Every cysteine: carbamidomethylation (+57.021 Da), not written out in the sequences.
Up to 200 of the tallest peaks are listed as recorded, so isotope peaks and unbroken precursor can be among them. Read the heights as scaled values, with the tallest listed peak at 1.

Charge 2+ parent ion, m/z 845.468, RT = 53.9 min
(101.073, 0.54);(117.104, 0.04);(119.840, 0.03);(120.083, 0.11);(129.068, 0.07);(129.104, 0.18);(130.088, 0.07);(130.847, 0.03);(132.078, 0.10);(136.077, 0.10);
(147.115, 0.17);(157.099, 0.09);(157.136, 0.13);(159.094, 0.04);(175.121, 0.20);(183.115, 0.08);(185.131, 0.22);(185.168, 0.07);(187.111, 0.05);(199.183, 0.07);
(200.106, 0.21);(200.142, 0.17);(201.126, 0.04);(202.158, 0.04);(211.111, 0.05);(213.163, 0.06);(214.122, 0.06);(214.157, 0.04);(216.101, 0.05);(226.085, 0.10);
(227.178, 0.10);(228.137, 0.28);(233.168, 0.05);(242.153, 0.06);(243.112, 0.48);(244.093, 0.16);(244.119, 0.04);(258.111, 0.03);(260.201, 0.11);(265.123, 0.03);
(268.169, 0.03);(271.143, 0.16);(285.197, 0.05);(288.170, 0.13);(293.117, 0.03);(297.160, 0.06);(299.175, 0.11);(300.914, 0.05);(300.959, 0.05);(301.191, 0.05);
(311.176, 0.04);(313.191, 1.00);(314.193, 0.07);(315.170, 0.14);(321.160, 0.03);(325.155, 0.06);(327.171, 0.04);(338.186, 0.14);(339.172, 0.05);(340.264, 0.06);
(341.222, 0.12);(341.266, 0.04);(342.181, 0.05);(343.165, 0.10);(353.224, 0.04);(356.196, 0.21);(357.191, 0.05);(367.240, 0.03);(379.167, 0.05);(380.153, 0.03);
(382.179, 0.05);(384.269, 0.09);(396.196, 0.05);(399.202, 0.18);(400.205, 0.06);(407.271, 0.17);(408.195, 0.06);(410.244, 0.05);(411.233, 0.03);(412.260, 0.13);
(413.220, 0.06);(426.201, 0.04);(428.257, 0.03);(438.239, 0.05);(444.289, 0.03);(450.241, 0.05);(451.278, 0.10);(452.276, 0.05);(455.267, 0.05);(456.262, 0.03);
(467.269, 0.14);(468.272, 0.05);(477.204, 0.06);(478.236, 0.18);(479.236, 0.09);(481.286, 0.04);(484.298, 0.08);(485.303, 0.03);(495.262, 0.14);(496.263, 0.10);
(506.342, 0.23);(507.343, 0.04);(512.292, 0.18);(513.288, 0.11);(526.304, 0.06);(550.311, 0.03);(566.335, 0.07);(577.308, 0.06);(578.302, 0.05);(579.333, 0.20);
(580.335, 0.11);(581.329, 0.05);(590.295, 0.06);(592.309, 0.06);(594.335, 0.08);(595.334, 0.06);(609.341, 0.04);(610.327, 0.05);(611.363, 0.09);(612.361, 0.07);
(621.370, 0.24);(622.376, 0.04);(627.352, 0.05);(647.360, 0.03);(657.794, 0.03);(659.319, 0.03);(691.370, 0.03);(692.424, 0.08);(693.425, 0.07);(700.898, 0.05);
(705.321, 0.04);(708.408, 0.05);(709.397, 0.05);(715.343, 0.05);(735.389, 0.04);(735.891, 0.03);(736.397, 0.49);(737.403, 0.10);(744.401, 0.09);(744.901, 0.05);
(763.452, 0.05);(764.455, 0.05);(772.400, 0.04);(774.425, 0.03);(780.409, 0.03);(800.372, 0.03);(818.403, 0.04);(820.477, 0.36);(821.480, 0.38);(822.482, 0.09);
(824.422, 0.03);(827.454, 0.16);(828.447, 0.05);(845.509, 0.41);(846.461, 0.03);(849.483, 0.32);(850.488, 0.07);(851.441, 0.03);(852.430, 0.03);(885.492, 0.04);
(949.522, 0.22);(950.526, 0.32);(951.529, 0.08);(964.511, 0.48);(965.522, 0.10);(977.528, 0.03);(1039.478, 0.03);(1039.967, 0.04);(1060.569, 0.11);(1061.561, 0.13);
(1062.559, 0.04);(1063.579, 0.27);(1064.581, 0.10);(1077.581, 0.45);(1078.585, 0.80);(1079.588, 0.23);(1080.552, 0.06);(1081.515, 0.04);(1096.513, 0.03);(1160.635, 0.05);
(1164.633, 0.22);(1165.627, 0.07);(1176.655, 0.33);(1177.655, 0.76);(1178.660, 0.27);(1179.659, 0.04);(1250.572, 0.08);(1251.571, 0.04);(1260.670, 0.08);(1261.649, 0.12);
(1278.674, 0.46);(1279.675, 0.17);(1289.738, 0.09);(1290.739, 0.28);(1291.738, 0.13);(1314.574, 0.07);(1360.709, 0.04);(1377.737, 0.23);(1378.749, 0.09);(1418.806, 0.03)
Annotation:
101.073	imm. Q
120.083	imm. F
129.104	y1-H2O
130.088	y1-NH3
147.115	y1
157.136	a2
185.131	b2
260.201	y2
285.197	a3
297.160	int VNT-H2O
299.175	int AQV
313.191	b3
314.193	b3 iso1
315.170	int VNT
342.181	int QVN
407.271	y3
412.260	b4
413.220	int AQVN
477.204	int N[Deamidated]DVF
506.342	y4
507.343	y4 iso1
526.304	b5
609.341	b6-H2O
610.327	b6-NH3
621.370	y5
622.376	y5 iso1
627.352	b6
708.408	b7-H2O
709.397	b7-NH3
736.397	y6
737.403	y6 iso1
744.401	y13-H2O 2+
744.901	y13-H2O 2+ iso1
780.409	y14-NH3 2+
824.422	b8-NH3
849.483	y7
850.488	y7 iso1
964.511	y8
965.522	y8 iso1
1063.579	y9
1064.581	y9 iso1
1164.633	y10
1165.627	y10 iso1
1260.670	y11-H2O
1261.649	y11-NH3
1278.674	y11
1279.675	y11 iso1
1360.709	y12-NH3
1377.737	y12
1378.749	y12 iso1
Suggested sequence: IAQVNTVDIN[Deamidated]DVFIK
Probability: 99%
PTMs: deamidation on N10 | Chemical formula: C76H124N18O25 | Calculated mass: 1688.8985 Da | Explained intensity: 35% | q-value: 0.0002 | Taxon: Carnobacterium divergens | Precursor neutral mass: 1688.921 Da

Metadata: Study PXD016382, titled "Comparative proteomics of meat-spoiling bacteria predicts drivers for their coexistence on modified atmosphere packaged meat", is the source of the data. The sample: material: bacterial cells; medium: meat simulation medium; time: exponential growth phase. Peptides were generated by digestion with trypsin. Mass spectrometer: Q Exactive HF-X. Fragmentation method: HCD.